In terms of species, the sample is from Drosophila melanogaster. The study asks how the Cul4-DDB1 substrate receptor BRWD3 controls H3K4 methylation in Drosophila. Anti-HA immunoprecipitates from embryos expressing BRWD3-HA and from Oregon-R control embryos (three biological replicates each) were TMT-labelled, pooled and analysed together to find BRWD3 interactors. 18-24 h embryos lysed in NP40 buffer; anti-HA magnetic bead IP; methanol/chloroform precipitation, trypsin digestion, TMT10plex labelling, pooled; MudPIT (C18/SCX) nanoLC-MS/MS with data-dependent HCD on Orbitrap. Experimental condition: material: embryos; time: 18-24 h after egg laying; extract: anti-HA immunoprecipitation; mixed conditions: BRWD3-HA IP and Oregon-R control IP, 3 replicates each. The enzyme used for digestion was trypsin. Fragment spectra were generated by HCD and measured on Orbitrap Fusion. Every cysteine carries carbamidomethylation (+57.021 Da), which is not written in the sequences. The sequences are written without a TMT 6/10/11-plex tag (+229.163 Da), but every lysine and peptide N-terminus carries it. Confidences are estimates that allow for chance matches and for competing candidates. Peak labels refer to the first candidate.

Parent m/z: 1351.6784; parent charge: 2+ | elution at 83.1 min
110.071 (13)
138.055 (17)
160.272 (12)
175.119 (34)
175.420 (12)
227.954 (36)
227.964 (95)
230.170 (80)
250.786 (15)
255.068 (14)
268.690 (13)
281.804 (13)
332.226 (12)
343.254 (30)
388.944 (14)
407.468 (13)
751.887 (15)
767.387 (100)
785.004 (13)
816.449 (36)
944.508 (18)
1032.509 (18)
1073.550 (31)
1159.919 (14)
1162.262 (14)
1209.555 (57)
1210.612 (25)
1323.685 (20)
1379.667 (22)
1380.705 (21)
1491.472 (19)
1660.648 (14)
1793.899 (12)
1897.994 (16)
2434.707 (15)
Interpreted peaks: 175.119 y1, 767.387 y6, 1209.555 y10, 1379.667 y12, 343.254 b1, 816.449 b5, 944.508 b6, 1073.550 b7, 1210.612 b8, 1323.685 b9, 1380.705 b10, 110.071 H immonium, 230.170 cleaved tag
Possible peptides:
* LMNLDQEHLGIPETDFSCVVR, probability 99%
Calculated mass: 2701.3407 Da
Precursor mass error: +0.6 ppm
Explained intensity: 54%
Bonds covered: 10 of 20
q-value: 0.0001
From protein: Proliferating cell nuclear antigen (PCNA, P17917)
Protein's organism: Drosophila melanogaster
Observed mass: 2701.342 Da